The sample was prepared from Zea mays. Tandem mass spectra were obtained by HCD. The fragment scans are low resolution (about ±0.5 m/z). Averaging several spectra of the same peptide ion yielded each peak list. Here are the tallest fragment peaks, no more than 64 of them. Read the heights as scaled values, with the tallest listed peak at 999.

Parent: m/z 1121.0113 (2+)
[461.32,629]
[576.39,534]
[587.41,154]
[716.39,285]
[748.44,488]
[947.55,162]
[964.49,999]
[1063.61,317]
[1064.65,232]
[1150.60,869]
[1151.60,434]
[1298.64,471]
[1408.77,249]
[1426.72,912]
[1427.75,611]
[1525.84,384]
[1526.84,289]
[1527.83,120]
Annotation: 461.32 -> y4, 576.39 -> y5, 748.44 -> y7, 964.49 -> y9, 1063.61 -> y10, 1150.60 -> y11, 1426.72 -> y13, 1525.84 -> y14, 587.41 -> b6, 716.39 -> b7, 947.55 -> y9-NH3, 1408.77 -> y13-H2O, 1064.65 -> y10 13C, 1151.60 -> y11 13C, 1427.75 -> y13 13C, 1526.84 -> y14 13C
Possible peptides:
1) SLAEGEEVEFSVSEGDDGRTK (prob. 0.90)
Molecular formula: C92H145N25O40
Share of listed intensity explained: 93%
Bonds covered: 9 of 20